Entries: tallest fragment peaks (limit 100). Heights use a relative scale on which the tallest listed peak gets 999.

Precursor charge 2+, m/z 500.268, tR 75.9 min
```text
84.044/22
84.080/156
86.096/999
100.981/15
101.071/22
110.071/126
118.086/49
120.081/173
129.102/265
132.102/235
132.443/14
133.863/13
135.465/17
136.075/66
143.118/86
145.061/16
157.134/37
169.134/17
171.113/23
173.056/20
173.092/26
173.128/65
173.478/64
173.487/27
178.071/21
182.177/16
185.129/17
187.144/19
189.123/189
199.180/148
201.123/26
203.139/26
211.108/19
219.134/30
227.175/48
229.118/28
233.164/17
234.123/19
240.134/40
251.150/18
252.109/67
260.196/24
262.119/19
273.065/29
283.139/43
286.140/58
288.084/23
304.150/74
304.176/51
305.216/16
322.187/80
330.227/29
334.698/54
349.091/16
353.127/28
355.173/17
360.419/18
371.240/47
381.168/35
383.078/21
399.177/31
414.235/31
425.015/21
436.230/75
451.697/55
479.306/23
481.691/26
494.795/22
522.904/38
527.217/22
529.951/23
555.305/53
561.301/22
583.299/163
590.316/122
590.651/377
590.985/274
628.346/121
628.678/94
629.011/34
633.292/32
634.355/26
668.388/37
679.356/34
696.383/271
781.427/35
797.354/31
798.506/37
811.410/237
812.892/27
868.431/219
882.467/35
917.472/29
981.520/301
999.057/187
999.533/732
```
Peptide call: ALHNFIDGL
How sure: 0.99
Modified residues: none | Calculated monoisotopic mass: 998.5185 Da | Share of listed intensity explained: 50% | From protein: Metal cation symporter ZIP8 (SLC39A8, Q9C0K1) | Taxon: Homo sapiens
Fragment assignments:
- imm. L/I, 86.096
- imm. H, 110.071
- imm. F, 120.081
- y(1), 132.102
- a(2), 157.134
- y(2)-H2O, 171.113
- b(2), 185.129
- y(2), 189.123
- y(3)-H2O, 286.140
- y(3), 304.150
- b(3)-H2O, 304.176
- b(3), 322.187
- internal HNF, 399.177
- b(4), 436.230
- a(5), 555.305
- b(5), 583.299
- a(6), 668.388
- b(6)-NH3, 679.356
- b(6), 696.383
- b(7), 811.410
- b(8), 868.431
- p, 999.533

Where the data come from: Derived from Homo sapiens. Conditions of this sample: run type: fraction series; strain: SK-N-MC expressing HLA-A*02:01; material: cells; health: Ewing sarcoma; treatment: untreated; extract: HLA class I peptides (bb7.2 immunoprecipitation); fraction: 9. The peptides were measured without protease digestion. The spectra were recorded on Orbitrap Fusion.